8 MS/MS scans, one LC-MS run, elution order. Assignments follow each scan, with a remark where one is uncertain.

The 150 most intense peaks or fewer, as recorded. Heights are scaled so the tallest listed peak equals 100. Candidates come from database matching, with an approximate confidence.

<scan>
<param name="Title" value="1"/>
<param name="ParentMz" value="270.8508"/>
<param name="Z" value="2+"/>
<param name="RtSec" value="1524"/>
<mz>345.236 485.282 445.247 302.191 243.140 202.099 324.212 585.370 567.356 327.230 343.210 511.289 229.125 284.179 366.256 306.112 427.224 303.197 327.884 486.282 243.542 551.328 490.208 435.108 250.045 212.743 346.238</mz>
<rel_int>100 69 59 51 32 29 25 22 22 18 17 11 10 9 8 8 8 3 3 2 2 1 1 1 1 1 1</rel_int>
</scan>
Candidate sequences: no peptide assigned

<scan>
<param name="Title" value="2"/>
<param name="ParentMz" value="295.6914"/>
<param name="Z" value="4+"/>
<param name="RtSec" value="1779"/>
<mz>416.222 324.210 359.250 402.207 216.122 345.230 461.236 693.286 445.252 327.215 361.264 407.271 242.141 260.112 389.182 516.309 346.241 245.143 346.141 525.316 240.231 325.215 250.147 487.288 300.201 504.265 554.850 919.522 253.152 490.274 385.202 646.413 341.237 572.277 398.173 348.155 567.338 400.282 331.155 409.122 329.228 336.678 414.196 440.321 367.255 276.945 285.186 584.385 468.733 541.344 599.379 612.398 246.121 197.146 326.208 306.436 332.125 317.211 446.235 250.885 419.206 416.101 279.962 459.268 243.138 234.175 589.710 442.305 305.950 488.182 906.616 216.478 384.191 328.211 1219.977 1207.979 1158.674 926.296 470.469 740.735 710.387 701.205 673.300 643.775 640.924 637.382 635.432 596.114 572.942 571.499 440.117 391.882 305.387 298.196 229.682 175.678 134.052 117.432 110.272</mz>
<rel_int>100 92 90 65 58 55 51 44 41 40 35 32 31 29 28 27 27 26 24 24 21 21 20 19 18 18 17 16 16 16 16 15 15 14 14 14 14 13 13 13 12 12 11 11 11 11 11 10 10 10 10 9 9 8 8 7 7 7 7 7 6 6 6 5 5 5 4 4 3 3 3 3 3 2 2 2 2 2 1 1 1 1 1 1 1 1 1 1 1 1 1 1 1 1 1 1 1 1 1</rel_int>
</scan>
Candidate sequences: not identified

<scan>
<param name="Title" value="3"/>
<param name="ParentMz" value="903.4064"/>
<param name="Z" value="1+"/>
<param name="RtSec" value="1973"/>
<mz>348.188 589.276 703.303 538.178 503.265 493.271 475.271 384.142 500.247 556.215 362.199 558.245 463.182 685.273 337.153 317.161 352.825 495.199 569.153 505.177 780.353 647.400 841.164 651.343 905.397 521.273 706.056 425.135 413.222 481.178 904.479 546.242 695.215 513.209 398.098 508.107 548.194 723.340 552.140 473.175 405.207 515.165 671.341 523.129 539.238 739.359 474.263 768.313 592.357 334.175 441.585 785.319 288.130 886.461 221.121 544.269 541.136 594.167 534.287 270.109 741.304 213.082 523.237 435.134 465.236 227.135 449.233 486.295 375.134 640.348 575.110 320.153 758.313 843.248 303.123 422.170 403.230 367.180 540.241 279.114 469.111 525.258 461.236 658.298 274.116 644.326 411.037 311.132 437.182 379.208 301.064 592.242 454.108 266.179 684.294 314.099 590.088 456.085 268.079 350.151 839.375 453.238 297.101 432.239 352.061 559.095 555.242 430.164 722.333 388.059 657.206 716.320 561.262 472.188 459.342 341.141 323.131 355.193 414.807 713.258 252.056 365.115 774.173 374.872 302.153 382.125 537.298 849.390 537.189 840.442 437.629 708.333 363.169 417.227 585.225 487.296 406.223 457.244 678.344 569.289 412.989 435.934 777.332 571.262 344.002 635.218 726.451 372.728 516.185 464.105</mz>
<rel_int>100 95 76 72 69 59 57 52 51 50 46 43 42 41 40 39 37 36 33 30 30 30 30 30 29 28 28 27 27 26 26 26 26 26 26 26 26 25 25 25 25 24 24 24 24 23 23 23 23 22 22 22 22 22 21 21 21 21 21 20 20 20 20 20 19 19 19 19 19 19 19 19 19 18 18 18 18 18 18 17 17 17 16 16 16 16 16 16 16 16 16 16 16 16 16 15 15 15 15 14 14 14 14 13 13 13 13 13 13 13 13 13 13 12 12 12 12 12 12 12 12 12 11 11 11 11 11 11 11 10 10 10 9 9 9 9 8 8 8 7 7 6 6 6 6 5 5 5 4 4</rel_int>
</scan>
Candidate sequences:
#1 SLFTASDY	very likely, 90%
Monoisotopic mass: 902.4022 Da
Peak assignments:
ion	m/z
y2	297.101
y3	384.142
y5	556.215
y6	703.303
b3	348.188
b4	449.233
b7	722.333
y6-18	685.273
b6-18	589.276

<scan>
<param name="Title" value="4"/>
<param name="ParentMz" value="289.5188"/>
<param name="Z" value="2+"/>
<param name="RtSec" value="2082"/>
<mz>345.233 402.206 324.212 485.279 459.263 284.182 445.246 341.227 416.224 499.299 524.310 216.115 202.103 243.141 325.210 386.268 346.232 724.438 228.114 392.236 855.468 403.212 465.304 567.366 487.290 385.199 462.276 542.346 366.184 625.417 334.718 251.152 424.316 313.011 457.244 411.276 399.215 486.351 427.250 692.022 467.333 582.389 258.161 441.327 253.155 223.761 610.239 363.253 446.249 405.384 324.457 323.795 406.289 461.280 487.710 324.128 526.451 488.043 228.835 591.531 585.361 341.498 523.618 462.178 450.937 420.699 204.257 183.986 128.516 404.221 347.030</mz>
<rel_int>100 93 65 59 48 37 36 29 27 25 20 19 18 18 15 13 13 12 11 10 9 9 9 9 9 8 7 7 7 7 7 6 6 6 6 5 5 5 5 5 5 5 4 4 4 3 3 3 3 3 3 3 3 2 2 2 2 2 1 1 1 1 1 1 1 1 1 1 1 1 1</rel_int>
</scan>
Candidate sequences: no confident match

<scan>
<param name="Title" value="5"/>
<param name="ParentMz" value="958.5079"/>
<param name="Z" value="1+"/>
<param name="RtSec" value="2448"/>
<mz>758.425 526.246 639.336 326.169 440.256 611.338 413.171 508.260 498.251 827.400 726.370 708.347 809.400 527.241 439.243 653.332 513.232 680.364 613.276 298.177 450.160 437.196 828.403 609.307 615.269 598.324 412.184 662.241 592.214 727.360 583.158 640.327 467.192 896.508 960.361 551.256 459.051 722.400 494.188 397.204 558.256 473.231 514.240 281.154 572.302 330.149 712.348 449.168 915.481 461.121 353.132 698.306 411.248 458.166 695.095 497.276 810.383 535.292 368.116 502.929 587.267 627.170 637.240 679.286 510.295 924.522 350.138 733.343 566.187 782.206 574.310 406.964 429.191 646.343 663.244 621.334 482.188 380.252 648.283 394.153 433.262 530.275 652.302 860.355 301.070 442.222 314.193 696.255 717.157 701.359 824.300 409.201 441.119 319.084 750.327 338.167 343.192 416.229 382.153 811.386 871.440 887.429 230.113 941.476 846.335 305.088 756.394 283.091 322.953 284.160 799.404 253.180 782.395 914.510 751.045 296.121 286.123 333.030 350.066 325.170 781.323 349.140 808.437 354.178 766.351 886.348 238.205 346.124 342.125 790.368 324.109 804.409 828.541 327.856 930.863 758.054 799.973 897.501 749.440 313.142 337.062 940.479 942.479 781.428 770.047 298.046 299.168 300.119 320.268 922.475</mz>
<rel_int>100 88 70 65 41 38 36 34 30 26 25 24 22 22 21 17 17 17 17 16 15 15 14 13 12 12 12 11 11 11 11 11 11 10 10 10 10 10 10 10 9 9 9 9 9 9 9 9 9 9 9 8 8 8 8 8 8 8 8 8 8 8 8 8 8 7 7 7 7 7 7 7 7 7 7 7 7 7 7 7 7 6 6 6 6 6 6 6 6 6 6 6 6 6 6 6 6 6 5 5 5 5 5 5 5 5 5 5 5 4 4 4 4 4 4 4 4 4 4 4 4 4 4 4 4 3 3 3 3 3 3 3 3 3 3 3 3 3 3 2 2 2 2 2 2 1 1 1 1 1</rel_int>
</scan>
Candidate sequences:
#1 AEPDIISTI	very likely, 95%
Monoisotopic mass: 957.5019 Da
Peak assignments:
ion	m/z
y4	433.262
y7	758.425
b4	413.171
b5	526.246
b6	639.336
b7	726.370
b8	827.400
b5-18	508.260
b6-18	621.334
b7-18	708.347
b8-18	809.400
a5	498.251
a6	611.338
a8	799.404
precursor-18	940.479
precursor-17	941.476
internal PDI	326.169
internal EPD	342.125
b5 M+1	527.241
b8 M+1	828.403
precursor-17 M+1	942.479

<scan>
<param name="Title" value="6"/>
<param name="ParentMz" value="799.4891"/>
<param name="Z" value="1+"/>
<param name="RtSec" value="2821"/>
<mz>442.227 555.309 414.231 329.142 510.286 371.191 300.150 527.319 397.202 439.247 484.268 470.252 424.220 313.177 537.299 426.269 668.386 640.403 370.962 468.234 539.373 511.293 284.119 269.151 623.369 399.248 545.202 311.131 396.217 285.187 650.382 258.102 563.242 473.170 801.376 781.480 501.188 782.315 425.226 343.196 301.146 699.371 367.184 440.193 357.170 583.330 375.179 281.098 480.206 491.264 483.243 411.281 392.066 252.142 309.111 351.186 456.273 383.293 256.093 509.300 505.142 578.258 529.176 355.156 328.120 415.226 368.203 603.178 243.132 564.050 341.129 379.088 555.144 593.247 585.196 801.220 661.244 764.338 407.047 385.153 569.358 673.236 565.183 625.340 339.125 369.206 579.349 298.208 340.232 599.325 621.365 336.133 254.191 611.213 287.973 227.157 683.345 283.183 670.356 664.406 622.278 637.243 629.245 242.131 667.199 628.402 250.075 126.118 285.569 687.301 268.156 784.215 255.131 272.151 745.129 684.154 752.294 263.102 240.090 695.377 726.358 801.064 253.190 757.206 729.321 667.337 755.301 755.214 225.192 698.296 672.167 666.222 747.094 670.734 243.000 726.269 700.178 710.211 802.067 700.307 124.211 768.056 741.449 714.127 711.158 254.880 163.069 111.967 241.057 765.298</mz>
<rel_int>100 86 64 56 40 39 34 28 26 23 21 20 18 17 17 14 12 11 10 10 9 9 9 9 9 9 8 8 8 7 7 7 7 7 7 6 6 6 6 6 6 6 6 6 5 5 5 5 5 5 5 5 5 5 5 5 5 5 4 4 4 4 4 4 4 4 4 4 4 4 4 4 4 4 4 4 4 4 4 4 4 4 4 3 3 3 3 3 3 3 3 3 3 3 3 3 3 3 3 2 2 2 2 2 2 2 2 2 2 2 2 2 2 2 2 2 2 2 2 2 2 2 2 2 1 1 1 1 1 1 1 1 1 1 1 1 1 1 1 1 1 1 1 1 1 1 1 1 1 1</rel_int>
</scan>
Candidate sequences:
#1 IEGAAILL	likely, 75%
#2 GAELALLL	long shot, 15%
More than one sequence is compatible with the scan.
Peak assignments, assuming the first:
ion	m/z
b2	243.132
b3	300.150
b4	371.191
b5	442.227
b6	555.309
b7	668.386
b5-18	424.220
b6-18	537.299
b7-18	650.382
a4	343.196
a5	414.231
a6	527.319
a7	640.403
precursor-18	781.480
internal EGA	258.102
internal AIL	298.208
internal EGAA	329.142
b5-18 M+1	425.226

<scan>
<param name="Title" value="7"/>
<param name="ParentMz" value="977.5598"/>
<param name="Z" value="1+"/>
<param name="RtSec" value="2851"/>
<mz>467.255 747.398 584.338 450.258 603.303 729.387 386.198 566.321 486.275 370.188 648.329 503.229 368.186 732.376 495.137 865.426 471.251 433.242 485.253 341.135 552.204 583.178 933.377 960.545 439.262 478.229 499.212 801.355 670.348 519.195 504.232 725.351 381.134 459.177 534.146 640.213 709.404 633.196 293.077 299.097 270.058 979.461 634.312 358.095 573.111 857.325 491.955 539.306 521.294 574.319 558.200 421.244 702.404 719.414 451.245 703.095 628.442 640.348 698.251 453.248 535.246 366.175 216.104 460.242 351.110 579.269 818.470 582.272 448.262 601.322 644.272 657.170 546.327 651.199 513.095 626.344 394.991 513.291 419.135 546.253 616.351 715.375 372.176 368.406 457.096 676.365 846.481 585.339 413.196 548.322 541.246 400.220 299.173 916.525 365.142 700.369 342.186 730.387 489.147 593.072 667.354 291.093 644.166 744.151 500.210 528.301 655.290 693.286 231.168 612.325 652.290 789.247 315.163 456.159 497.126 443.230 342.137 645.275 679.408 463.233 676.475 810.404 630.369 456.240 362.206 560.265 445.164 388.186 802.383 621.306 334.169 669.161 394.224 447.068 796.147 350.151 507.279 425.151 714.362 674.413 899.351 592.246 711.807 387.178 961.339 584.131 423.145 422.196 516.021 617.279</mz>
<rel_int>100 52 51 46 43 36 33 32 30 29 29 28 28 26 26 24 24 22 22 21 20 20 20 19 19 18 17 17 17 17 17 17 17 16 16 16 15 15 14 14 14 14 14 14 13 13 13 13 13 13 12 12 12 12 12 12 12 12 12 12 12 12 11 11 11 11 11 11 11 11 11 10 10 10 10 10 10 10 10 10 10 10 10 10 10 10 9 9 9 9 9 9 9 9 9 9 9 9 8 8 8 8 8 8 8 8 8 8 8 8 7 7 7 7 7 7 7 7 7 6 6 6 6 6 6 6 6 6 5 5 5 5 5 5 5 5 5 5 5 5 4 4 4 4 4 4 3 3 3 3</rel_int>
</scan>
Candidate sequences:
#1 AINSVVYVI	very likely, 95%
Monoisotopic mass: 976.5593 Da
Peak assignments:
ion	m/z
y2	231.168
y3	394.224
y6	679.408
b3	299.173
b4	386.198
b5	485.253
b6	584.338
b7	747.398
b8	846.481
b4-18	368.186
b5-18	467.255
b6-18	566.321
b7-18	729.387
a7	719.414
a8	818.470
precursor-17	960.545
internal INS	315.163
internal VVY	362.206
internal NSVV	400.220
b6 M+1	585.339
b7-18 M+1	730.387

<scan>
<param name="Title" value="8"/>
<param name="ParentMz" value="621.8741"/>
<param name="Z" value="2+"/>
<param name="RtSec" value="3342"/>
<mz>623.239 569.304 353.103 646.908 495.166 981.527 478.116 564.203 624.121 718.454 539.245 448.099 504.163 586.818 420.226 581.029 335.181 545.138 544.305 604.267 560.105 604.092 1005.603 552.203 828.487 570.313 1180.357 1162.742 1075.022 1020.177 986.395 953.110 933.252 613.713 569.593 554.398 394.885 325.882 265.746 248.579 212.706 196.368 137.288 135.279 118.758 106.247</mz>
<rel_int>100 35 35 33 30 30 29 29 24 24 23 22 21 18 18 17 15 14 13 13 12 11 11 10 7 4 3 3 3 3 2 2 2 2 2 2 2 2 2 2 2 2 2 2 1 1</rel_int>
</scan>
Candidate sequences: not identified

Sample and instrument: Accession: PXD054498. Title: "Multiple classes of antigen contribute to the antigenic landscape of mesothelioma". The origin of the sample is Homo sapiens. Pleural effusion cells lysed; HLA class I complexes immunoprecipitated with W6/32 on Protein A resin, eluted with 10% acetic acid, filtered through a 5 kDa cutoff; Evosep One Whisper 20 SPD, timsTOF Pro 2 DDA with iRT peptides. A protease was not used on the sample before the peptides were measured. Acquired on Bruker Daltonics timsTOF series.